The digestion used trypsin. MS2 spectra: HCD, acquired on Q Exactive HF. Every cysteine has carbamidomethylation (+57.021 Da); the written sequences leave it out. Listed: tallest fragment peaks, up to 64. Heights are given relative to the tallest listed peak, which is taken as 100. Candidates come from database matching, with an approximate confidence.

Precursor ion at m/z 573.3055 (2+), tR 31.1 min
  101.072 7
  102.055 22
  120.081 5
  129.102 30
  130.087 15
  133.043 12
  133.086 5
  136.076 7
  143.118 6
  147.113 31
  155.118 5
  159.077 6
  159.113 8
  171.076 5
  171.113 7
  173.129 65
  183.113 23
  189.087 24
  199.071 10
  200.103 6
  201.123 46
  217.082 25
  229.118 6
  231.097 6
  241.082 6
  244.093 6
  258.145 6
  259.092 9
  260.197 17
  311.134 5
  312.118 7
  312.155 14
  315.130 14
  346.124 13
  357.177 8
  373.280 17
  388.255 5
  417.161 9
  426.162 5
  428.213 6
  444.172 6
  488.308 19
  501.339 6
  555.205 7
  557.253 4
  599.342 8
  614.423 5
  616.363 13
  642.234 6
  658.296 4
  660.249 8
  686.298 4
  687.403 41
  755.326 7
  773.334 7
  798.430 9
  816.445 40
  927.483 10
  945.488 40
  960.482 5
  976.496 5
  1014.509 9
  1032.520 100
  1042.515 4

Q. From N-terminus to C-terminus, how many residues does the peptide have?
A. 10 amino acid residues.

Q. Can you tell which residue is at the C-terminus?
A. Lysine (K)

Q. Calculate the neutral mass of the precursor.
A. The calculation (m/z − 1.00728) × 2 returns 1144.596 Da.

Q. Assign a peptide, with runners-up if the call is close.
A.
1) ISEEAQDLLK (99%)

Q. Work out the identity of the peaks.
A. 147.113 [y1]; 260.197 [y2]; 373.280 [y3]; 488.308 [y4]; 616.363 [y5]; 687.403 [y6]; 816.445 [y7]; 945.488 [y8]; 1032.520 [y9]; 201.123 [b2]; 773.334 [b7]; 129.102 [y1-H2O]; 130.087 [y1-NH3]; 599.342 [y5-NH3]; 798.430 [y7-H2O]; 927.483 [y8-H2O]; 1014.509 [y9-H2O]; 183.113 [b2-H2O]; 312.155 [b3-H2O]; 755.326 [b7-H2O]; 173.129 [a2]; 189.087 [internal-SE-CO]; 199.071 [internal-SE-H2O]; 200.103 [internal-AQ]; 217.082 [internal-SE]; 229.118 [internal-DL]; 231.097 [internal-EE-CO]; 241.082 [internal-EE-H2O]; 244.093 [internal-QD]; 259.092 [internal-EE]; 315.130 [internal-AQD]; 346.124 [internal-SEE]; 357.177 [internal-QDL]; 417.161 [internal-SEEA]; 428.213 [internal-AQDL]; 444.172 [internal-EAQD]; 101.072 [imm(Q)]; 102.055 [imm(E)]

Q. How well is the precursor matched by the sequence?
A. The error is -1.0 ppm relative to the theoretical m/z of 573.3061.

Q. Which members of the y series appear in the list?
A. y1, y2, y3, y4, y5, y6, y7, y8 and y9.

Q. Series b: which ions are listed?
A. b2 and b7.

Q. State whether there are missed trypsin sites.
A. No site was missed.